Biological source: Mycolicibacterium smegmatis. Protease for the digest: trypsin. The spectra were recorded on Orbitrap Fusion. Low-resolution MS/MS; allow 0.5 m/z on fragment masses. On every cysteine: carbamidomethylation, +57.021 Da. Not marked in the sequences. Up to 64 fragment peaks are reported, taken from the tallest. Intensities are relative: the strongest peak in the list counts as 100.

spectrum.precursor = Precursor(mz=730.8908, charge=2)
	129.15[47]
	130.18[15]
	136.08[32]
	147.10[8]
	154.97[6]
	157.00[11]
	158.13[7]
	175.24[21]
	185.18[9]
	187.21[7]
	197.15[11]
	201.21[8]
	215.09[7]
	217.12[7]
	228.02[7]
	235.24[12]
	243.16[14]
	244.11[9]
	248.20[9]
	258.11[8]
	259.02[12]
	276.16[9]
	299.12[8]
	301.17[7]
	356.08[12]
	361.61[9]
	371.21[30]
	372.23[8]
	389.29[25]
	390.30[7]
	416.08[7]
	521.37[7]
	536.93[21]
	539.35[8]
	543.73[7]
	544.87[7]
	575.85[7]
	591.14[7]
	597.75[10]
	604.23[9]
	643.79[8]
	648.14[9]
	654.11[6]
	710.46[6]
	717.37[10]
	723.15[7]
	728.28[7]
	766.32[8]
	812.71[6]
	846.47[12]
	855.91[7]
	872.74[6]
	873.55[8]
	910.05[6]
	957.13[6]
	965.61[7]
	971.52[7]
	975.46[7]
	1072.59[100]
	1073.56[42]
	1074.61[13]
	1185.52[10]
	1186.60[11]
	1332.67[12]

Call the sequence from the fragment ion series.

A precursor at m/z 730.8908 with charge 2+ means a neutral mass of 1459.767 Da.

Stepping through the y ions from the C-terminus, beginning from water plus a proton (19.018):
y1 175.24: +156.22 = R
y? 604.23: +428.99 = a gap that this step does not resolve
y? 717.37: +113.14 = L/I
y? 846.47: +129.10 = E
y? 975.46: +128.99 = E
y? 1072.59: +97.13 = P
y? 1185.52: +112.93 = L/I
y? 1332.67: +147.15 = F
MH+ minus the last y ion: 128.10 = K/Q

Starting from a proton (1.007), the b series reads from the N-terminus:
b2 276.16: +275.15 = a gap that may be C(+57.02) + D, or F + K/Q, or K/Q + M(+15.99) (this step gives no order)
b3 389.29: +113.13 = L/I

What the steps support is (K/Q)FLPEEL[428.99 Da]R; they leave the rest open. Each L may be isoleucine.

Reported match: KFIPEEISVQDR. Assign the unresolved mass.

SVQD accounts for the 428.99 gap (calc. 429.186).
Peptide mass: 1459.767 Da (calculated).

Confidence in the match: 0.99
Identified fragments: 175.24 is y1+, 604.23 is y5+, 717.37 is y6+, 846.47 is y7+, 975.46 is y8+, 1072.59 is y9+, 536.93 is y9++, 1185.52 is y10+, 1332.67 is y11+, 276.16 is b2+, 389.29 is b3+, 258.11 is b2-H2O+, 259.02 is b2-NH3+, 371.21 is b3-H2O+, 248.20 is a2+, 390.30 is b3+ isotope, 1073.56 is y9+ isotope